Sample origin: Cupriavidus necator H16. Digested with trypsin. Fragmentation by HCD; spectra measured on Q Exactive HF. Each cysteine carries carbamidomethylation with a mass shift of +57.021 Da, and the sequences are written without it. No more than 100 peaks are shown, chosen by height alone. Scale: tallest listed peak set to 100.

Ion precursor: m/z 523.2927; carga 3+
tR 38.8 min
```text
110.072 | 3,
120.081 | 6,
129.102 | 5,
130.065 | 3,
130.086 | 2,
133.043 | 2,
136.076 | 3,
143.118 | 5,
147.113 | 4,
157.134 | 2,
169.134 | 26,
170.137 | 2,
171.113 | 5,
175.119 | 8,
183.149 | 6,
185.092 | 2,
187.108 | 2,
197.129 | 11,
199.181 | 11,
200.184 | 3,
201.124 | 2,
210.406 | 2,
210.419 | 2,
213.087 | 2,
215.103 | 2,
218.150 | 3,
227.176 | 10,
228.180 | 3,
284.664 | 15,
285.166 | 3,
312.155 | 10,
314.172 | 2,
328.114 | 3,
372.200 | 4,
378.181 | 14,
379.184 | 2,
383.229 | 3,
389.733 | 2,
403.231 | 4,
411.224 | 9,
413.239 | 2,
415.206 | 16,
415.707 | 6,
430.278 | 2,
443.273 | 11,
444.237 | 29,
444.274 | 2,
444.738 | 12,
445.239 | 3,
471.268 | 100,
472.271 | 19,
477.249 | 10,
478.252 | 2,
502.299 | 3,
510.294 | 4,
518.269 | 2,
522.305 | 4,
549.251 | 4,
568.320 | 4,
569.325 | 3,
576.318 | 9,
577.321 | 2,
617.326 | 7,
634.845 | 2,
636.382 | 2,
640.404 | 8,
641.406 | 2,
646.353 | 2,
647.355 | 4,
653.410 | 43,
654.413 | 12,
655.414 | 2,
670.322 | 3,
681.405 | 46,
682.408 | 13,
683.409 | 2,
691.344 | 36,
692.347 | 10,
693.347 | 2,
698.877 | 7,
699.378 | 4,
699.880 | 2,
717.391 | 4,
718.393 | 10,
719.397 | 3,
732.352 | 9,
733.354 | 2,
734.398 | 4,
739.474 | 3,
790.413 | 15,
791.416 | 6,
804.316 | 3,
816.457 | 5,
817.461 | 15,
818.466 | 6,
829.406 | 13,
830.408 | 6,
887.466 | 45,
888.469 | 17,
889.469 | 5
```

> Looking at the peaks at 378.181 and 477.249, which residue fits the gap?
The step is 99.068; valine (V) has residue mass 99.068 and matches it.

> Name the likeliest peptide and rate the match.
{"RGASVPIPVDVVCAK": "high"}

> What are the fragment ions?
y1-H2O 129.102, y1-NH3 130.086, imm. C(cam) 133.043, y1 147.113, int VP-CO 169.134, int VP-CO M+1 170.137, int SV 187.108, int VP 197.129, y2-NH3 201.124, int VD 215.103, y2 218.150, b6^2 284.664, b6^2 M+1 285.166, int PVD 312.155, int VDV 314.172, b4 372.200, y3 378.181, y3 M+1 379.184, b8^2 389.733, int PVDV 411.224, int VDVV 413.239, a5 443.273, y8^2 444.237, a5 M+1 444.274, y8^2 M+1 444.738, y8^2 M+2 445.239, b5 471.268, b5 M+1 472.271, y4 477.249, y4 M+1 478.252, int PVDVV 510.294, b6 568.320, b6 M+1 569.325, y5 576.318, y5 M+1 577.321, a7 653.410, a7 M+1 654.413, a7 M+2 655.414, int PVDVVC 670.322, b7 681.405, b7 M+1 682.408, b7 M+2 683.409, y6 691.344, y6 M+1 692.347, y6 M+2 693.347, y7 790.413, y7 M+1 791.416, y8 887.466, y8 M+1 888.469, y8 M+2 889.469
Apparently also in the isolation window: VKIEVAVPDDVVER (3+), giving y1 175.119, y3 403.231, y4 502.299, y5 617.326, b6 640.404, y6 732.352, b7 739.474, y7 829.406